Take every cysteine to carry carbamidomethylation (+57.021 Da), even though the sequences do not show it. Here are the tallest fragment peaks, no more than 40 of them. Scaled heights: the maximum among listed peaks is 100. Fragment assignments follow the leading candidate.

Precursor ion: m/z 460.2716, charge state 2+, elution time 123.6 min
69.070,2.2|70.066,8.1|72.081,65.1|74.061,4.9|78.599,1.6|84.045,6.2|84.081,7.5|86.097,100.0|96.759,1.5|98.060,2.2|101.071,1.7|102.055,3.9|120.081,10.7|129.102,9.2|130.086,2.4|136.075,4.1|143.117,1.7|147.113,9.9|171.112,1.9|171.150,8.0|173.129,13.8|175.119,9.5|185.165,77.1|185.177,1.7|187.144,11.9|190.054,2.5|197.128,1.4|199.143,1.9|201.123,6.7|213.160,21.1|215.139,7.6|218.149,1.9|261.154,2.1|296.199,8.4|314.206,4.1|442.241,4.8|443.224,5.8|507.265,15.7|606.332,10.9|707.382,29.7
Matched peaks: 175.119 -> y1 | 507.265 -> y4 | 606.332 -> y5 | 707.382 -> y6 | 213.160 -> b2 | 314.206 -> b3 | 296.199 -> b3-H2O | 185.165 -> a2 | 173.129 -> internal-TV-CO | 187.144 -> internal-IT-CO | 197.128 -> internal-IT-H2O | 201.123 -> internal-TV | 215.139 -> internal-IT | 72.081 -> Imm-V | 74.061 -> Imm-T | 84.045 -> Imm-Q-NH3 | 86.097 -> Imm-L/I | 101.071 -> Imm-Q | 120.081 -> Imm-F
Proposed sequence: VITVGQFR (prob. 95%)
Mods: none | Error: -0.1 ppm | Share of listed intensity explained: 83% | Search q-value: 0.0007 | Precursor neutral mass: 918.529 Da | Residues whose order the peaks leave open: V1-I2, G5-F7

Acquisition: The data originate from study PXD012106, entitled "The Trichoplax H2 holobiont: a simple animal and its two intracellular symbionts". The sample analysed here came from Trichoplax sp. H2. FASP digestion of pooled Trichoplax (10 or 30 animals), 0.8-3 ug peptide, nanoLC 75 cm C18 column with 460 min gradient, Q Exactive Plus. Sample conditions: material: whole animals. enzyme=trypsin. Fragmentation was done with HCD.